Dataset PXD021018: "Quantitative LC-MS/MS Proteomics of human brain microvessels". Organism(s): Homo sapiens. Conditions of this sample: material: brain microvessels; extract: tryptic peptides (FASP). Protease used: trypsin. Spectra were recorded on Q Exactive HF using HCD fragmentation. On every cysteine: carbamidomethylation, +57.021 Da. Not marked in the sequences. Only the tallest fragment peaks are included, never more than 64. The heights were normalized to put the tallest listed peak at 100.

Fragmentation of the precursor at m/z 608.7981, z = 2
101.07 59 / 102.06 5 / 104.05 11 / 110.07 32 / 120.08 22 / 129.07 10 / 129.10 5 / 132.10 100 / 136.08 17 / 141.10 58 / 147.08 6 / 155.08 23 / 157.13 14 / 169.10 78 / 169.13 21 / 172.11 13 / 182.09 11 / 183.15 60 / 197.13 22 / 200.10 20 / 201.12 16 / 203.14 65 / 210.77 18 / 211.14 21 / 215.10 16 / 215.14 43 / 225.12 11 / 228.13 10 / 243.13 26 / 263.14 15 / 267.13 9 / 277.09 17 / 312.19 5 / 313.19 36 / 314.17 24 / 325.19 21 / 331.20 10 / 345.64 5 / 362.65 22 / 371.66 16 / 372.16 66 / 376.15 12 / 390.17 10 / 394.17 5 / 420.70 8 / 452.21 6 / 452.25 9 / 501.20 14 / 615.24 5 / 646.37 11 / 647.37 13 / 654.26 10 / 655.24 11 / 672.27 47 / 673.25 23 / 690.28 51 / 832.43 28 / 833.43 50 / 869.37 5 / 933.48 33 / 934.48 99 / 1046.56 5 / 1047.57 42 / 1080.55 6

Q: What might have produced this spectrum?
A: ELM(+15.99)ENGPVQAL
Match probability: 99%

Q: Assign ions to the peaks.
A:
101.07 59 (imm(Q)) / 102.06 5 (a1) / 104.05 11 (imm(M)) / 110.07 32 (n/a) / 120.08 22 (n/a) / 129.07 10 (n/a) / 129.10 5 (n/a) / 132.10 100 (y1) / 136.08 17 (n/a) / 141.10 58 (n/a) / 147.08 6 (n/a) / 155.08 23 (n/a) / 157.13 14 (n/a) / 169.10 78 (n/a) / 169.13 21 (n/a) / 172.11 13 (n/a) / 182.09 11 (n/a) / 183.15 60 (n/a) / 197.13 22 (n/a) / 200.10 20 (n/a) / 201.12 16 (n/a) / 203.14 65 (y2) / 210.77 18 (n/a) / 211.14 21 (n/a) / 215.10 16 (n/a) / 215.14 43 (a2) / 225.12 11 (b2-H2O) / 228.13 10 (n/a) / 243.13 26 (b2) / 263.14 15 (n/a) / 267.13 9 (n/a) / 277.09 17 (n/a) / 312.19 5 (n/a) / 313.19 36 (y3-H2O) / 314.17 24 (y3-NH3) / 325.19 21 (int(PVQ)) / 331.20 10 (y3) / 345.64 5 (n/a) / 362.65 22 (n/a) / 371.66 16 (n/a) / 372.16 66 (b3-H2O) / 376.15 12 (n/a) / 390.17 10 (b3) / 394.17 5 (n/a) / 420.70 8 (n/a) / 452.21 6 (n/a) / 452.25 9 (n/a) / 501.20 14 (b4-H2O) / 615.24 5 (b5-H2O) / 646.37 11 (n/a) / 647.37 13 (n/a) / 654.26 10 (n/a) / 655.24 11 (n/a) / 672.27 47 (b6-H2O) / 673.25 23 (b6-NH3) / 690.28 51 (b6) / 832.43 28 (n/a) / 833.43 50 (n/a) / 869.37 5 (b8-NH3) / 933.48 33 (n/a) / 934.48 99 (n/a) / 1046.56 5 (n/a) / 1047.57 42 (n/a) / 1080.55 6 (n/a)